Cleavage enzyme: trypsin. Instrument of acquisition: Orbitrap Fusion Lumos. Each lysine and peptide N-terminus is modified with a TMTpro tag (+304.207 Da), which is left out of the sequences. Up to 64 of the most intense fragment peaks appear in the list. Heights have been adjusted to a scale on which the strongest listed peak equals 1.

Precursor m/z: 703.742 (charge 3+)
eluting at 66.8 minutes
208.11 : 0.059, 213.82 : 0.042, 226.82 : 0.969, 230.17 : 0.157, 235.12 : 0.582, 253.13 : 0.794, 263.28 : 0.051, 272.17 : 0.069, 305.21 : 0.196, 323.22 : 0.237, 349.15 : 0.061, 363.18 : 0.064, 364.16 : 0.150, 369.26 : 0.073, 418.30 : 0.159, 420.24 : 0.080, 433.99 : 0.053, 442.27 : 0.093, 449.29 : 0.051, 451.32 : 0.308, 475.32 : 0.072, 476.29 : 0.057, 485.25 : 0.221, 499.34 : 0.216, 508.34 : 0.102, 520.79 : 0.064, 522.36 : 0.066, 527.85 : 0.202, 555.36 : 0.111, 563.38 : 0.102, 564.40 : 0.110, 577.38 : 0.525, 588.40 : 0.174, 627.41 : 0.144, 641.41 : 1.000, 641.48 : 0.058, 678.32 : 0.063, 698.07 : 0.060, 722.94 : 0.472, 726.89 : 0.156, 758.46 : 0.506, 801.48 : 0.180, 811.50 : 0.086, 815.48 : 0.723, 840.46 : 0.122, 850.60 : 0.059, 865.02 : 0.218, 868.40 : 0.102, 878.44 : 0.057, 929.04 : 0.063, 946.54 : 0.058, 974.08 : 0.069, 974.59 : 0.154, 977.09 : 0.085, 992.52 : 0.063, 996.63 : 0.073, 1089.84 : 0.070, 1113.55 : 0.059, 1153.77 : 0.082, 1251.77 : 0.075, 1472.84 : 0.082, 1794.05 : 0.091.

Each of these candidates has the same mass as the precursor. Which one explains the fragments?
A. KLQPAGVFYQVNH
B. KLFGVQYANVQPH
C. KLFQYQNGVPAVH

B, namely KLFGVQYANVQPH. Ion matches (b and y): 2 for A, 12 for B and 3 for C.

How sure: almost certain
Annotated peaks: b6^2 (641.41) | y2 (253.13) | b9^2 (815.48) | y2-18 (235.12) | b5^2 (577.38) | b8^2 (758.46) | b7^2 (722.94) | b10^2 (865.02) | b3^2 (499.34) | b4^2 (527.85) | whole tag (305.21) | y3-17 (364.16) | b1^2 (369.26) | y3-18 (363.18) | b11^2 (929.04) | internal-YAN (349.15) | prec-17^3 (698.07) | b2 (850.60)